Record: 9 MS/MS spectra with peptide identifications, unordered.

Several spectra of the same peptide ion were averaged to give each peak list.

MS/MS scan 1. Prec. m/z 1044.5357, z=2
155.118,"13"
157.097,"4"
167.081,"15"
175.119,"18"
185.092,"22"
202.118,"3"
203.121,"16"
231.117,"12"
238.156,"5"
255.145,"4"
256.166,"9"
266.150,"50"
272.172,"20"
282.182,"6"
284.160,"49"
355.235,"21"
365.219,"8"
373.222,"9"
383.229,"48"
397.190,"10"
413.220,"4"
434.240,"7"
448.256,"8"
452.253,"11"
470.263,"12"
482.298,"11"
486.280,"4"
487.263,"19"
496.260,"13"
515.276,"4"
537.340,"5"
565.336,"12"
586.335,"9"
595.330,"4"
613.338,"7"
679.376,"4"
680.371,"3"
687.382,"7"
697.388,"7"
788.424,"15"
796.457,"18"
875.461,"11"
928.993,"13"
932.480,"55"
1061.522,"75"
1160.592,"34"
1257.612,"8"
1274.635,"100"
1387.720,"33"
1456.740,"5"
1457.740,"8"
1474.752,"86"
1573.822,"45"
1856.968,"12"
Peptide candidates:
* VMPSVVSIN[Deamidated]VEGSTTVNTPR	confident, 99%
Mods: deamidation on N9 | Organism: Escherichia coli | Stretches of unproven order: V1-M2, P3-V6, S7-N9
Fragment ions:
175.119 y1
203.121 a2
231.117 b2
255.145 y2-NH3
266.150 internal PSV-H2O
272.172 y2
284.160 internal PSV
373.222 y3
383.229 internal PSVV
397.190 b4-H2O
470.263 internal PSVVS
487.263 y4
496.260 b5-H2O
586.335 y5
595.330 b6-H2O
613.338 b6
687.382 y6
788.424 y7
875.461 y8
932.480 y9
1061.522 y10
1160.592 y11
1257.612 y12-H2O

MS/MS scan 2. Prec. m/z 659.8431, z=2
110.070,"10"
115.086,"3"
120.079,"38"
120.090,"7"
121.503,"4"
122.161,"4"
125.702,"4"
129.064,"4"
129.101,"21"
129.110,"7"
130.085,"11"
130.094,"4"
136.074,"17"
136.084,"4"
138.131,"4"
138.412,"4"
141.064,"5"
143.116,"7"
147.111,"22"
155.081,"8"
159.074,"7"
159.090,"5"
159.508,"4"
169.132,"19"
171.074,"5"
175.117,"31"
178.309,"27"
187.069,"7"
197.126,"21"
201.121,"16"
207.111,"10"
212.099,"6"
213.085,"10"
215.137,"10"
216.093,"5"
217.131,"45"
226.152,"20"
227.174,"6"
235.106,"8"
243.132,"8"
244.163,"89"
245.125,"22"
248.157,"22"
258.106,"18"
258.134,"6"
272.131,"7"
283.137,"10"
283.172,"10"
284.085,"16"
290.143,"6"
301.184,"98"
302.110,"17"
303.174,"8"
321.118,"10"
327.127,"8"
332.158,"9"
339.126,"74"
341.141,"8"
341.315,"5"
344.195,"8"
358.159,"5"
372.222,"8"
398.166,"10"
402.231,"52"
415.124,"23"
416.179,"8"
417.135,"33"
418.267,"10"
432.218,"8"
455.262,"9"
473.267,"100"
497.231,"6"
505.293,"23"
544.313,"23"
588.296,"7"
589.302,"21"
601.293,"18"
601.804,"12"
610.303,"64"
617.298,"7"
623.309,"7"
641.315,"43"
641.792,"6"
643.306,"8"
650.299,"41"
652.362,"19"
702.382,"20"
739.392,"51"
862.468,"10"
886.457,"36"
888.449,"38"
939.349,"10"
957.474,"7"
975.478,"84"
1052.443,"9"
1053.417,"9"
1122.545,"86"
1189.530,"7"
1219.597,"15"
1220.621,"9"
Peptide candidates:
* VPFSGEIWIDR	confident, 99%
Mods: none | Organism: Escherichia coli | Stretches of unproven order: G5-E6, W8-I9
Fragment ions:
120.079 immonium F
129.110 immonium R
159.090 immonium W
169.132 a2
175.117 y1
197.126 b2
272.131 y2-H2O
290.143 y2
332.158 internal PFS
344.195 b3
589.302 y4
601.293 y10-H2O²⁺
601.804 y10-H2O²⁺+i
610.303 y10²⁺
702.382 y5
888.449 y7
957.474 y8-H2O
975.478 y8
1122.545 y9
1219.597 y10

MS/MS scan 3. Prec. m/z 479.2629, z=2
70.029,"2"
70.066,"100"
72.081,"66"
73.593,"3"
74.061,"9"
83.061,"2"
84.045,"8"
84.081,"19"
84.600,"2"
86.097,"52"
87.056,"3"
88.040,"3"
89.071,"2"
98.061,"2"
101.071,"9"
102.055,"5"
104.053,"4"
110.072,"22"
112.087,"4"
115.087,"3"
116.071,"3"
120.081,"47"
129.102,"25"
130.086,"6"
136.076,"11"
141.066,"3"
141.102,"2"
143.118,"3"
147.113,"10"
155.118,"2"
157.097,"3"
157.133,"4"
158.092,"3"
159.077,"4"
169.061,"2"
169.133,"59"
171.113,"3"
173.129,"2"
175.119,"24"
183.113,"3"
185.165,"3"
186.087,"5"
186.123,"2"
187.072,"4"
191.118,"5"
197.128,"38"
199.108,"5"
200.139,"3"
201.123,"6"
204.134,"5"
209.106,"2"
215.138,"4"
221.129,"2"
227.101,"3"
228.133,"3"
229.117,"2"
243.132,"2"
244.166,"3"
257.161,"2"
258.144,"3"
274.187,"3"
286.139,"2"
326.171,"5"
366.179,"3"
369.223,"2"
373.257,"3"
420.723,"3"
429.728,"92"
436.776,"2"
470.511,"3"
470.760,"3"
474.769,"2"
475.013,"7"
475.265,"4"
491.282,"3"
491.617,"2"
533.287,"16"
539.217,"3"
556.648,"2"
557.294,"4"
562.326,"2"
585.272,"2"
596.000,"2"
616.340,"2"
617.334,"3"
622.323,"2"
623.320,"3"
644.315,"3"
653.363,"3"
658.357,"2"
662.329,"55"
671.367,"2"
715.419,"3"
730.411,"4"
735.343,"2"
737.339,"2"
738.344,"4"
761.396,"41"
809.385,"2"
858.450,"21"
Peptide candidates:
* VPVEC[Carbamidomethyl]VVR	confident, 99%
Mods: carbamidomethylation on C5 | Organism: Escherichia coli | Stretches of unproven order: none
Fragment ions:
70.066 immonium P
72.081 immonium V
84.045 immonium E-H2O
102.055 immonium E
112.087 immonium R-NH3
158.092 y1-NH3
169.133 a2
175.119 y1
197.128 b2
201.123 internal VE-CO
229.117 internal VE
257.161 y2-NH3
274.187 y2
326.171 internal PVE
373.257 y3
420.723 y7-H2O²⁺
429.728 y7²⁺
533.287 y4
585.272 b5
644.315 y5-H2O
662.329 y5
761.396 y6
858.450 y7

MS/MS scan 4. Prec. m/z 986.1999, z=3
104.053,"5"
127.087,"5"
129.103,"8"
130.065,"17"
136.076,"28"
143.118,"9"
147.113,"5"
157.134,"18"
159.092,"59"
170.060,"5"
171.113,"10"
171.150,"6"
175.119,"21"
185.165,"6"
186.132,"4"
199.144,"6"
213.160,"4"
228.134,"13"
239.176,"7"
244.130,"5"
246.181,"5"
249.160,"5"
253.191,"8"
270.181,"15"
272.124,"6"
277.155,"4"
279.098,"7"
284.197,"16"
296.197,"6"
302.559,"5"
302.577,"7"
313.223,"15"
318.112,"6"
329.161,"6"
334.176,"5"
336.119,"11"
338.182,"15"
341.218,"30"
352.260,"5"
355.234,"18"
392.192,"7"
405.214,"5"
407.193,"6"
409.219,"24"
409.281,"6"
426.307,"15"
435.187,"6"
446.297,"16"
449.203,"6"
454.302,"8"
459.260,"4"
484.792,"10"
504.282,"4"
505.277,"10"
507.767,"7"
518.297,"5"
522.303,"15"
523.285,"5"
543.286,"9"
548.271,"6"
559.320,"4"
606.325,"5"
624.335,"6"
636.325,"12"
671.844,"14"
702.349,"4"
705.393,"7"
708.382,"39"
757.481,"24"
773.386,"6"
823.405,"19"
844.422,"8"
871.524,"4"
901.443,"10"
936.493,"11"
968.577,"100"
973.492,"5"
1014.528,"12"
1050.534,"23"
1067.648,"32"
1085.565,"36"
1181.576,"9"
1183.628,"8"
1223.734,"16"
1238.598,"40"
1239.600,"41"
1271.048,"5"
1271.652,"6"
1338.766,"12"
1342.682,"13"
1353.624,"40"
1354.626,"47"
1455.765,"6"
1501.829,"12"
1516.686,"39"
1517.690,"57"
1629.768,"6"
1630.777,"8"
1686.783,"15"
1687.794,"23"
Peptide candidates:
* VIDKMDAAGLAWAIYDGVVPNPTITVVK	confident, 99%
Mods: none | Stretches of unproven order: V1-I2, D3-D6, G17-V18, P22-I24, T25-V26
Fragment ions:
104.053 immonium M
129.103 y1-H2O
136.076 immonium Y
147.113 y1
159.092 immonium W
185.165 a2
213.160 b2
246.181 y2
272.124 internal DGV
296.197 internal VVP
318.112 internal MDA
329.161 internal AWA
336.119 internal YDG
435.187 internal YDGV
446.297 y4
449.203 internal IYDG
484.792 y9²⁺
507.767 b10²⁺
523.285 internal PNPTI
543.286 b11²⁺
624.335 internal PNPTIT
636.325 b12²⁺
671.844 b13²⁺
702.349 b6
757.481 y7
773.386 b7
844.422 b8
871.524 y8
901.443 b9
968.577 y9
1014.528 b10
1067.648 y10
1085.565 b11
1223.734 y12
1271.652 b12
1338.766 y13
1342.682 b13
1455.765 b14
1501.829 y14

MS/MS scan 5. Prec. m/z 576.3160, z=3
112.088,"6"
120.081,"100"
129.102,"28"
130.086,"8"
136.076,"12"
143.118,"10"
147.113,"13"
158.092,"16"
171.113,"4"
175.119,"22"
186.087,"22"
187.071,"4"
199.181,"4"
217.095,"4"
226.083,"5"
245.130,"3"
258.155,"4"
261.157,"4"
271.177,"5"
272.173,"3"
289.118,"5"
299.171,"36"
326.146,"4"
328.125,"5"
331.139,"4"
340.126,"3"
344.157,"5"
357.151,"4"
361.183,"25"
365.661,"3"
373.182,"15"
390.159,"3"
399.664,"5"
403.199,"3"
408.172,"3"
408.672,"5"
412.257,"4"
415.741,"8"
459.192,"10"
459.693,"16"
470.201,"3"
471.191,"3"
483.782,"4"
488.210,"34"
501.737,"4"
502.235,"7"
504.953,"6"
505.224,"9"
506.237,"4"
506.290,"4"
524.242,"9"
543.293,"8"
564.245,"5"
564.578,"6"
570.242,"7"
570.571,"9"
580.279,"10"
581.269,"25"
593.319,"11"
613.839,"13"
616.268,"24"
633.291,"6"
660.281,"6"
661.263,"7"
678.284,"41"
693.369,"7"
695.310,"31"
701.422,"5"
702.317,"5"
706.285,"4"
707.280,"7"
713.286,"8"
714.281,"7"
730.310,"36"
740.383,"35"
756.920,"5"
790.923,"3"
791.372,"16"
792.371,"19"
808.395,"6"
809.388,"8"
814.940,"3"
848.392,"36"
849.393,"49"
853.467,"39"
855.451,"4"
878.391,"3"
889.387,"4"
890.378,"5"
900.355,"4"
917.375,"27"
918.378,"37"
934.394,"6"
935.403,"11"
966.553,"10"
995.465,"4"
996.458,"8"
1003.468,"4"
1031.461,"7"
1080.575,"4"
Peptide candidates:
* VDGTKPVAEVRADLEK	probable, 90%
Mods: none | Organism: Escherichia coli | Stretches of unproven order: G3-K5, P6-E9, V10-E15
Fragment ions:
112.088 immonium R-NH3
129.102 y1-H2O
130.086 y1-NH3
147.113 y1
415.741 y7²⁺
504.953 y14³⁺
543.293 y15³⁺
613.839 y11²⁺
756.920 y14²⁺
790.923 b15²⁺

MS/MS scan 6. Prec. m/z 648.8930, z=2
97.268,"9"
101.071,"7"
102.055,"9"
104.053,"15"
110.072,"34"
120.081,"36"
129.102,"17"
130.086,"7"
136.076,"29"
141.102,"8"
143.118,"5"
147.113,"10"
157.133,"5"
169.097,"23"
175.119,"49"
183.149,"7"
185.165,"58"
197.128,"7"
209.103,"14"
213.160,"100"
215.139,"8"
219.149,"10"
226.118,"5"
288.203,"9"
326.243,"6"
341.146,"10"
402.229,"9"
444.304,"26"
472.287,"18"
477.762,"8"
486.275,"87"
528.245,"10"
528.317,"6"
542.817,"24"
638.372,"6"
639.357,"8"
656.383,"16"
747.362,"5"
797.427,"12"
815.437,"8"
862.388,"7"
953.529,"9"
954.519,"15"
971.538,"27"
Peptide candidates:
* VLLPAFPDIRR	confident, 99%
Mods: none | Organism: Escherichia coli | Stretches of unproven order: V1-L2, P4-A5, P7-D8, I9-R10
Fragment ions:
120.081 immonium F
141.102 internal PA-CO
169.097 internal PA
175.119 y1
185.165 a2
213.160 b2
326.243 b3
402.229 y6²⁺
444.304 y3
477.762 y8-NH3²⁺
486.275 y8²⁺
528.245 internal PAFPD
542.817 y9²⁺
638.372 y5-H2O
639.357 y5-NH3
656.383 y5
953.529 y8-H2O
954.519 y8-NH3
971.538 y8

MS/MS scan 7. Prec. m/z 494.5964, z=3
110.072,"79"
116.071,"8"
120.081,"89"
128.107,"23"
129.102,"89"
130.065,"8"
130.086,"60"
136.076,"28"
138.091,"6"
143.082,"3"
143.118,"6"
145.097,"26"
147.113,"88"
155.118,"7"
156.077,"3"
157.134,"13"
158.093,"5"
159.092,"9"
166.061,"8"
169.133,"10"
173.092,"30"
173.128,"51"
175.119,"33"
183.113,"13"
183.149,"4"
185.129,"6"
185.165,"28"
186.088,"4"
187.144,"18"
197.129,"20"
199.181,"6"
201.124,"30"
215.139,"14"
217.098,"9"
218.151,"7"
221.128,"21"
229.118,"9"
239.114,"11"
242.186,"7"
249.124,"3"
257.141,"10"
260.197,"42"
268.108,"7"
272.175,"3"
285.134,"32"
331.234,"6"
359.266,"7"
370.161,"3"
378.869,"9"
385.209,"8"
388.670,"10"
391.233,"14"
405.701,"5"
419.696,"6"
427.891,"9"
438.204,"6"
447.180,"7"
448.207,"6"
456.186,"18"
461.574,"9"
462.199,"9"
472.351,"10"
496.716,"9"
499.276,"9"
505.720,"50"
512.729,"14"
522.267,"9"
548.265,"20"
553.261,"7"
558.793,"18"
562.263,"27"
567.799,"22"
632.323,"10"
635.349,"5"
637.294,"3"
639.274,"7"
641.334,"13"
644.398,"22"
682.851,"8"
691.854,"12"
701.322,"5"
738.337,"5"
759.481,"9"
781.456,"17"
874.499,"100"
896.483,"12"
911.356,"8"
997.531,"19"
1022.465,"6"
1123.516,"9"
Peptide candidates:
* VTFHTN[Deamidated]HGDIVIK	confident, 99%
Mods: deamidation on N6 | Organism: Escherichia coli | Stretches of unproven order: none
Fragment ions:
110.072 immonium H
120.081 immonium F
129.102 y1-H2O
130.086 y1-NH3
147.113 y1
173.128 a2
183.113 b2-H2O
201.124 b2
221.128 internal TF-CO
229.118 internal DI
239.114 internal HT
242.186 y2-H2O
249.124 internal TF
257.141 internal FH-CO
260.197 y2
285.134 internal FH
359.266 y3
378.869 y10³⁺
385.209 internal GDIV
391.233 y7²⁺
419.696 b7²⁺
427.891 y11³⁺
448.207 b8²⁺
461.574 y12³⁺
472.351 y4
496.716 b9-H2O²⁺
505.720 b9²⁺
553.261 b10-H2O²⁺
558.793 y10-H2O²⁺
562.263 b10²⁺
567.799 y10²⁺
632.323 y11-H2O²⁺
641.334 y11²⁺
644.398 y6
682.851 y12-H2O²⁺
691.854 y12²⁺
701.322 b6
781.456 y7
896.483 y8
997.531 y9
1123.516 b10

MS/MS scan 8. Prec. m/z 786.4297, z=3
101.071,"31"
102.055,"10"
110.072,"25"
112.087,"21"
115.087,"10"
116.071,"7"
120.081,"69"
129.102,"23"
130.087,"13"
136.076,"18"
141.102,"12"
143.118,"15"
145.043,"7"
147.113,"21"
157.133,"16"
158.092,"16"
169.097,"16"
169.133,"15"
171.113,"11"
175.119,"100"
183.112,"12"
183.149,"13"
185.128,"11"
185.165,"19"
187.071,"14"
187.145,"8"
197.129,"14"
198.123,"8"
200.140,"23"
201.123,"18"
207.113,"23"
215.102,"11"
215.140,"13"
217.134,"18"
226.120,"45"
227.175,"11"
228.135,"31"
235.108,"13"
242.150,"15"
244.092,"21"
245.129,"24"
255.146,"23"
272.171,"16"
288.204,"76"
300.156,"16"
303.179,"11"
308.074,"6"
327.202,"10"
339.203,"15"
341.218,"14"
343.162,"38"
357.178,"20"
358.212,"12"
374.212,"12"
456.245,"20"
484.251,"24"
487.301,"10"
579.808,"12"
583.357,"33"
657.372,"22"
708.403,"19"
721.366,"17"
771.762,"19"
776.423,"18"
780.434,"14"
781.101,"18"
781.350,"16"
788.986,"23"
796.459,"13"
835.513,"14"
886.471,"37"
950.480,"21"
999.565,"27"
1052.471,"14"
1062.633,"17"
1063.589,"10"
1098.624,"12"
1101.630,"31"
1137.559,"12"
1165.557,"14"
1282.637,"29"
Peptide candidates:
* VDQLIN[Deamidated]LVGELVITQSM[Oxidation]LAQR	confident, 99%
Mods: deamidation on N6 and oxidation on M17 | Organism: Escherichia coli | Stretches of unproven order: V1-D2, I5-I13, T14-Q15, S16-M17
Fragment ions:
101.071 immonium Q
102.055 immonium E
112.087 immonium R-NH3
158.092 y1-NH3
175.119 y1
215.102 b2
300.156 internal GEL
303.179 y2
343.162 b3
357.178 internal DQL
374.212 y3
456.245 b4
487.301 y4
657.372 y6-CH4SO
721.366 y6
780.434 parent-H2O³⁺
886.471 y16-NH3²⁺
950.480 y8
999.565 y18-NH3²⁺
1098.624 y10-CH4SO

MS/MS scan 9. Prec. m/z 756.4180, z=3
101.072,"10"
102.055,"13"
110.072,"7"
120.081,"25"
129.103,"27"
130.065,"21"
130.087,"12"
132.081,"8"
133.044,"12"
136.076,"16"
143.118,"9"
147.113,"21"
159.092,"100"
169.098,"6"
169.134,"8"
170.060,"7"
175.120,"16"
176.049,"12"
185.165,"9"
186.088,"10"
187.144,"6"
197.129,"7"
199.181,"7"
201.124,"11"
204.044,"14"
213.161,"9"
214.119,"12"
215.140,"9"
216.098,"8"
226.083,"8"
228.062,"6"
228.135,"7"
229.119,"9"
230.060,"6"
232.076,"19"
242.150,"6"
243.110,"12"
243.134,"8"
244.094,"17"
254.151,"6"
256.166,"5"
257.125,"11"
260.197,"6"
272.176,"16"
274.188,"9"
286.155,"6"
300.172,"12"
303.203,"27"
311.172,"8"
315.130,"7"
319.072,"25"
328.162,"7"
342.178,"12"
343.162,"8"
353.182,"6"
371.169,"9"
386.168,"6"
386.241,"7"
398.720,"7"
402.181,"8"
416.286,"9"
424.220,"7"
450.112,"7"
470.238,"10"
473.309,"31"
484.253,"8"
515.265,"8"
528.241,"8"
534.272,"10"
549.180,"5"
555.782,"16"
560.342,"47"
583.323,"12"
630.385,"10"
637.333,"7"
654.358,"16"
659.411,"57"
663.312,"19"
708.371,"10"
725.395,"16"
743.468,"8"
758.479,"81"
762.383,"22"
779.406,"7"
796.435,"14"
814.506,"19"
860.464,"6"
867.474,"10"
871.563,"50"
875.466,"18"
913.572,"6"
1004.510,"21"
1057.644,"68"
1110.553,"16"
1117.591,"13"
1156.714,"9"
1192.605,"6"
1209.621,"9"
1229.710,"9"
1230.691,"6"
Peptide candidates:
* VNQQLAAAAN[Deamidated]EVWLVVSGIGVK	confident, 99%
Mods: deamidation on N10 | Organism: Escherichia coli | Stretches of unproven order: V1-N2, N10-E11, G20-V21
Fragment ions:
101.072 immonium Q
102.055 immonium E
129.103 y1-H2O
130.087 y1-NH3
147.113 y1
159.092 immonium W
185.165 internal LV-CO
201.124 internal EV-CO
213.161 internal LV
214.119 b2
228.135 internal GIG
229.119 internal EV
242.150 internal QL
243.110 internal NQ
256.166 internal LAA
257.125 internal QQ
272.176 internal WL-CO
286.155 internal VW
300.172 internal WL
303.203 y3
342.178 b3
371.169 internal NQQ
416.286 y4
470.238 b4
473.309 y5
484.253 internal NQQL
560.342 y6
583.323 b5
637.333 b6-NH3
654.358 b6
659.411 y7
708.371 b7-NH3
725.395 b7
758.479 y8
779.406 b8-NH3
796.435 b8
867.474 b9
871.563 y9
1057.644 y10
1156.714 y11
1192.605 b12-H2O

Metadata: This one is from Escherichia coli. Spectra were acquired by HCD fragmentation.